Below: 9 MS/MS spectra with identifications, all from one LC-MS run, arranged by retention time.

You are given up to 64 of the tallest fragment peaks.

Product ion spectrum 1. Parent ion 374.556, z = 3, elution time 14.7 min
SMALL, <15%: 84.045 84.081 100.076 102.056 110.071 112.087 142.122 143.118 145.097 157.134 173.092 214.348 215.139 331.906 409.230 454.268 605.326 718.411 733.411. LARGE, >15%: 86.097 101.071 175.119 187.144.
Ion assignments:
ion	m/z
y1+	175.119
y3+	409.230
y8++	454.268
b2+	215.139
y5-NH3+	605.326
y6-NH3+	718.411
a2+	187.144
internal AT-CO	145.097
internal AT	173.092
immonium L/I	86.097
immonium H	110.071
immonium R-NH3	112.087
Call: TLATLGRPHR 0.90
Molecular formula: C48H84N18O13 | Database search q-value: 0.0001 | Residues the ladder does not order: T1-L2, A3-R7, P8-H9

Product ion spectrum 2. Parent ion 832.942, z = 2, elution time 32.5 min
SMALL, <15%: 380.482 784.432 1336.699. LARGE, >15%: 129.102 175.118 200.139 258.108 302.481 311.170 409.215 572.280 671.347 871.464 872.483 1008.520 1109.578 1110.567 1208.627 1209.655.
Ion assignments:
ion	m/z
y1+	175.118
y3+	409.215
y4+	572.280
y5+	671.347
y6+	784.432
y7+	871.464
y8+	1008.520
y9+	1109.578
y10+	1208.627
y11+	1336.699
b2+	200.139
b3-H2O+	311.170
internal EQ	258.108
Call: AKEQVTHSLVYAYR 0.99
Molecular formula: C75H117N21O22 | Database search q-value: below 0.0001 | Protein match: Large ribosomal subunit protein bL20 (rplT, A0A147F3R0) | Location: 35-48 | Residues the ladder does not order: A1-K2, A12-Y13

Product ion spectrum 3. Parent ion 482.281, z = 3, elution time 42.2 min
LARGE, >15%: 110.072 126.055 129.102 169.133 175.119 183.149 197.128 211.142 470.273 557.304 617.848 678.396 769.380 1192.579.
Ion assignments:
ion	m/z
y1+	175.119
y4+	470.273
y5+	557.304
y7+	769.380
y11++	617.848
b2+	211.142
a2+	183.149
internal PV-CO	169.133
internal PV	197.128
internal PVLRPD	678.396
Call: LPPVLRPDSPPTR 0.90
Molecular formula: C65H109N19O18 | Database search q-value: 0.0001 | Residues the ladder does not order: L1-P2, P3-R6, P7-D8, P10-T12

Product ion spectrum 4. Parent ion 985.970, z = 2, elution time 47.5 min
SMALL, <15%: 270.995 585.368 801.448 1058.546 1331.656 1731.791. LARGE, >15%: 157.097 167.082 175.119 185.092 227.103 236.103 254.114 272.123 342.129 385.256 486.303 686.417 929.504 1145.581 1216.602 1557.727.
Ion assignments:
ion	m/z
y1+	175.119
y3+	385.256
y4+	486.303
y5+	585.368
y6+	686.417
y7+	801.448
y8+	929.504
y9+	1058.546
y10+	1145.581
y11+	1216.602
y12+	1331.656
y14+	1557.727
y16+	1731.791
internal PS-CO	157.097
internal PS-H2O	167.082
internal PS	185.092
internal PE	227.103
internal PSS-H2O	254.114
internal PSS	272.123
internal PED	342.129
Call: AAPSSPEDASEQDTVTPLR 0.99
Molecular formula: C81H131N23O34 | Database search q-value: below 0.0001 | Residues the ladder does not order: A1-P3, P6-E7, P17-L18

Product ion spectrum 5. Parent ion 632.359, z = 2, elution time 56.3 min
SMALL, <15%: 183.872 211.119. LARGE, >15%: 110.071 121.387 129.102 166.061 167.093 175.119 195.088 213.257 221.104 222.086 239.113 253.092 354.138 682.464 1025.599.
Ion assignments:
ion	m/z
y1+	175.119
y6+	682.464
y9+	1025.599
b2+	239.113
b3+	354.138
b2-H2O+	221.104
a2+	211.119
internal HD	253.092
immonium H	110.071
Call: THDLDAPILIR 0.90
Molecular formula: C56H94N16O17 | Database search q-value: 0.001 | Residues the ladder does not order: T1-H2, L4-D5, A6-I10

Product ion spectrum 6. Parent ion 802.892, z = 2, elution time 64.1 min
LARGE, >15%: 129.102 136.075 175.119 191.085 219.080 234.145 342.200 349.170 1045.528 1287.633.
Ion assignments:
ion	m/z
y2+	234.145
y3+	349.170
y10+	1045.528
b2+	219.080
y1-H2O+	129.102
a2+	191.085
internal ILD	342.200
Call: M[Oxidation]AGNGIGPGVC[Carbamidomethyl]ILDSK 0.90
Molecular formula: C66H113N19O23S2 | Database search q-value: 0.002 | Residues the ladder does not order: M1-A2, G3-I6, G7-L13, S15-K16

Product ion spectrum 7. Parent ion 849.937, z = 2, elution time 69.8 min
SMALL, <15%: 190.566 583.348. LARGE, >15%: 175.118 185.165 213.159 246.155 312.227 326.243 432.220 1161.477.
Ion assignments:
ion	m/z
y1+	175.118
y2+	246.155
y4+	432.220
y12+	1161.477
b2+	213.159
b3+	312.227
a2+	185.165
internal IVL	326.243
Call: VIVLIVNGGDGDDADAR 0.90
Molecular formula: C71H119N21O27 | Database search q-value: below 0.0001 | Residues the ladder does not order: V1-I2, V6-D13, A14-D15

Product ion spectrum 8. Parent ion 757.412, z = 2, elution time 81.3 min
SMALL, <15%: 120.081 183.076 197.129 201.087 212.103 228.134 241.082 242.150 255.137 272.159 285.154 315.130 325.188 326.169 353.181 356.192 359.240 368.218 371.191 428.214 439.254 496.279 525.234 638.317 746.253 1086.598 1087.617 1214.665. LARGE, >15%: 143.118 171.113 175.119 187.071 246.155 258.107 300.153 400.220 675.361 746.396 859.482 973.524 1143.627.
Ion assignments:
ion	m/z
y1+	175.119
y2+	246.155
y3+	359.240
y6+	675.361
y7+	746.396
y8+	859.482
y9+	973.524
y10+	1086.598
y11+	1143.627
y12+	1214.665
b2+	171.113
b3+	300.153
b4+	371.191
b5+	428.214
b4-H2O+	353.181
b7-NH3+	638.317
a2+	143.118
a3+	272.159
a5+	400.220
internal EA-H2O	183.076
internal GE	187.071
internal EA	201.087
internal IN	228.134
internal QI	242.150
internal GEA	258.107
internal GIN	285.154
internal GEAG	315.130
internal AGIN	356.192
Call: LGEAGINIAGMQIAR 0.99
Molecular formula: C64H112N20O20S | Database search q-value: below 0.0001 | Residues the ladder does not order: L1-G2, G10-Q12

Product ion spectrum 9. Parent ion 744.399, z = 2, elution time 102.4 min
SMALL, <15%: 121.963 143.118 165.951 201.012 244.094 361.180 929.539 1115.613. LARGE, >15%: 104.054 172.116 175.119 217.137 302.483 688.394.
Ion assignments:
ion	m/z
y1+	175.119
y3+	361.180
y6+	688.394
y8+	929.539
y10+	1115.613
a2+	217.137
internal QD	244.094
immonium M	104.054
Call: MIQDALQTLLADR 0.90
Molecular formula: C63H110N18O21S | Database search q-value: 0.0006 | Residues the ladder does not order: M1-Q3, D4-A5, L6-Q7, T8-L10, A11-D12

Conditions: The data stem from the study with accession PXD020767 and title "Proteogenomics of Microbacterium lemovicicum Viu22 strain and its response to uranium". The specimen is from Microbacterium sp. LEw-1055. Sample conditions: strain: Viu22. Digestion enzyme: trypsin. MS used: Q Exactive HF.